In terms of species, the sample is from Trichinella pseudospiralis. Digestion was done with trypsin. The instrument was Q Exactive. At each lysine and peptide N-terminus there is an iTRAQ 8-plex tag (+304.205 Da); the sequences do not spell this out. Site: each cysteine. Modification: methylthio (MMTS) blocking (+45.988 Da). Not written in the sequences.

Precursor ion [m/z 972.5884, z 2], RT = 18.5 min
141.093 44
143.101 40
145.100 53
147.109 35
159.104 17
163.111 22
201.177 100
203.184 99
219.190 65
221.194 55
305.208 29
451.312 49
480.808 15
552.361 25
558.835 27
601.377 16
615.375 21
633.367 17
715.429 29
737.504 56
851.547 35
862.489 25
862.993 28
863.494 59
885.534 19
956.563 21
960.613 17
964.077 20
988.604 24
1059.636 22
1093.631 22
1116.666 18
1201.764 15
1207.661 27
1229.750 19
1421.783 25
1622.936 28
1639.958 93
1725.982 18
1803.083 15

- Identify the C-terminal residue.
  Lysine (K).

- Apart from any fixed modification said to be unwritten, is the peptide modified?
  Nope.

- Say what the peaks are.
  {"y1 +K": 451.312, "y2 +T": 552.361, "y3 +Y": 715.429, "y5 +GI": 885.534, "y6 +A": 956.563, "y7 +H": 1093.631, "y8 +N": 1207.661, "b1 +K": 737.504, "b2 +N": 851.547, "b3 +H": 988.604, "b4 +A": 1059.636, "b5 +G": 1116.666, "b5++": 558.835, "b6 +I": 1229.750, "b6++": 615.375, "a3": 960.613, "p-NH3++": 964.077, "whole tag": 305.208}

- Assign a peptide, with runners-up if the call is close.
  KNHAGIYTK [almost certain]

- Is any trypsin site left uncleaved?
  1 in total, after K1.

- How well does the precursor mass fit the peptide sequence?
  Calculated m/z: 972.5933; error: -5.0 ppm.